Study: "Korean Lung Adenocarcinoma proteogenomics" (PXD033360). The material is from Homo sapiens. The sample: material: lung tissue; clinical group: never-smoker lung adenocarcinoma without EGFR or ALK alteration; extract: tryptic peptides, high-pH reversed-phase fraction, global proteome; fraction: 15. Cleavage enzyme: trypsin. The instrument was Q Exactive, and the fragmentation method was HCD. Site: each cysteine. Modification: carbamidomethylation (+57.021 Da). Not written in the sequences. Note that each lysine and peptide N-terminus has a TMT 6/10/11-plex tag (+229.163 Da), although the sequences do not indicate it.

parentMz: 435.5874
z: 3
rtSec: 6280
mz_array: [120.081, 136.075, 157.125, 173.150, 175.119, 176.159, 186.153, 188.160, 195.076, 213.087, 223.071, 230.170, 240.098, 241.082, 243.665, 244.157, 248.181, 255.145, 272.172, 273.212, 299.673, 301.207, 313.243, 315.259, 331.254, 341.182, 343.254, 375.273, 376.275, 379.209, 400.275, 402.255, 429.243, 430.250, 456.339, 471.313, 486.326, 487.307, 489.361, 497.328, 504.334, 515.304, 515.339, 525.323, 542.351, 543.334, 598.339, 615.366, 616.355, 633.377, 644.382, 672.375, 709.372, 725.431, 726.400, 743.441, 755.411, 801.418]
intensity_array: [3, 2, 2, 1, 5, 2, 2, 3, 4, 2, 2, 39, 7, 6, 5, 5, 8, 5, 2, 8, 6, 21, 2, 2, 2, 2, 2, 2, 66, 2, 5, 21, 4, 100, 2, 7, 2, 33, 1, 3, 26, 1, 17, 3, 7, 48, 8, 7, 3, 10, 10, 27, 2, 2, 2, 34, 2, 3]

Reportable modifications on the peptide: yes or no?
Negative.

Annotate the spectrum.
{"376.275": "y1+", "504.334": "y2+", "633.377": "y3+", "301.207": "b1+", "430.250": "b2+", "543.334": "b3+", "672.375": "b4+", "801.418": "b5+", "486.326": "y2-H2O+", "487.307": "y2-NH3+", "244.157": "y2-NH3++", "615.366": "y3-H2O+", "616.355": "y3-NH3+", "525.323": "b3-H2O+", "273.212": "a1+", "402.255": "a2+", "515.339": "a3+", "644.382": "a4+", "230.170": "whole tag"}

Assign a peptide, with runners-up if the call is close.
AELEEQK (secure)

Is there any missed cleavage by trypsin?
Zero missed sites.

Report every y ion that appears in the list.
y1, y2 and y3.

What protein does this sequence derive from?
Protein AHNAK2 (AHNAK2, Q8IVF2), residues 5719 to 5725; the same sequence is also encoded elsewhere (other genes: 2).

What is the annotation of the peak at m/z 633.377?
The signal at m/z 633.377 is annotated y3+: the last 3 residues (EQK), charge 1+.